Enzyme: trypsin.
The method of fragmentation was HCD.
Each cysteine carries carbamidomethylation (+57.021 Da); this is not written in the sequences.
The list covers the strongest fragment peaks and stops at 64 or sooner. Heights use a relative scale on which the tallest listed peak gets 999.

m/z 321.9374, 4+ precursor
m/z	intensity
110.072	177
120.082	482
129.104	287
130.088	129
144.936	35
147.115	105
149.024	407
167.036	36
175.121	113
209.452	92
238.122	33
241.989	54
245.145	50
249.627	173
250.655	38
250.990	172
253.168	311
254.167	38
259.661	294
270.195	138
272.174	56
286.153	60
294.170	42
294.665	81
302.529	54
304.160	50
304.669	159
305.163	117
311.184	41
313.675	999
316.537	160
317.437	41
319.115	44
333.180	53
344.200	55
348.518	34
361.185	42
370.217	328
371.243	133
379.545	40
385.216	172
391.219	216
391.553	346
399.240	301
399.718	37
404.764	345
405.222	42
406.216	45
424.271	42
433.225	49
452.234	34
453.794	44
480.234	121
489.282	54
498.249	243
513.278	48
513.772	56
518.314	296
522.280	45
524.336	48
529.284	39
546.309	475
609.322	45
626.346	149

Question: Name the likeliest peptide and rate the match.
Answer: LREFLHRGEK - 0.99

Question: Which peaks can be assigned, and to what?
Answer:
ion	m/z
H immonium	110.07
F immonium	120.08
y1-H2O	129.10
y1-NH3	130.09
y1	147.12
y5+++	209.45
y4++	245.15
b2-NH3	253.17
b2	270.20
int. RE	286.15
int. HR	294.17
y5-H2O++	304.67
y5-NH3++	305.16
y5++	313.68
precursor-H2O++++	317.44
y3	333.18
y6++	370.22
a3	371.24
y9+++	391.22
b3	399.24
int. REF	433.23
int. HRGE	480.23
y4	489.28
a4	518.31
b4-NH3	529.28
b4	546.31
y5-NH3	609.32
y5	626.35

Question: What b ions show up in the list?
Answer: b2, b3 and b4.

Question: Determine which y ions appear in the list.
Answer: y1, y3, y4, y5, y6 and y9.

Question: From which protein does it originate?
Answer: Serine protease HTRA2, mitochondrial (HTRA2, O43464), residues 338 to 347.